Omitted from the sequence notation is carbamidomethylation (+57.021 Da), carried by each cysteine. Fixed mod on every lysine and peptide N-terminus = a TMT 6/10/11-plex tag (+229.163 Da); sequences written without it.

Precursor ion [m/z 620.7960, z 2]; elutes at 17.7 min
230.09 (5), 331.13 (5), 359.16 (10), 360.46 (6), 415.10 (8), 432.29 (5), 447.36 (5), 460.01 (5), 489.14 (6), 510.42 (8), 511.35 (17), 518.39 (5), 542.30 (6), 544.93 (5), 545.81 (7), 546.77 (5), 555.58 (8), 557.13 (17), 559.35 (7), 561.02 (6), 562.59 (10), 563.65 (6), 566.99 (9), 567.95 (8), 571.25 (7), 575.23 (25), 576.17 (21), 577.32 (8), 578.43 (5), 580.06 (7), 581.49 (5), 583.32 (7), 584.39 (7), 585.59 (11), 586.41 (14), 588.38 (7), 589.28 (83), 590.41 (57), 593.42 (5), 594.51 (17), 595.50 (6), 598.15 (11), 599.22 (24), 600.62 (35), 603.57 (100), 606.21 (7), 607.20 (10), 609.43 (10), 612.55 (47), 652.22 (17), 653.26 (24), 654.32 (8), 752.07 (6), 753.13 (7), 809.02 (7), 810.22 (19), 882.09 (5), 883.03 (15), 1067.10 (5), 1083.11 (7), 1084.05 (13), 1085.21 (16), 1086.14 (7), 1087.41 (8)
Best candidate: ETEYGPCR [0.98]
Error: +1.4 ppm | Backbone bonds with an ion: 3 of 7 | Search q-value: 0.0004 | Organism: Homo sapiens | Neutral mass: 1239.577 Da
Fragment annotation: 331.13 [a1], 359.16 [b1], 415.10 [y3-NH3], 489.14 [y4], 571.25 [b3-H2O], 589.28 [b3], 652.22 [y5]

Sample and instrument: Derived from Homo sapiens. Recorded for this sample: run type: fraction series; material: hiPSC-derived pancreatic endocrine cells and adult pancreatic islets (mixed in TMT pool); extract: basic pH reversed-phase peptide fraction. Proteins were cut into peptides with trypsin. Which instrument and fragmentation? Orbitrap Fusion and CID. Low-resolution MS/MS; allow 0.5 m/z on fragment masses.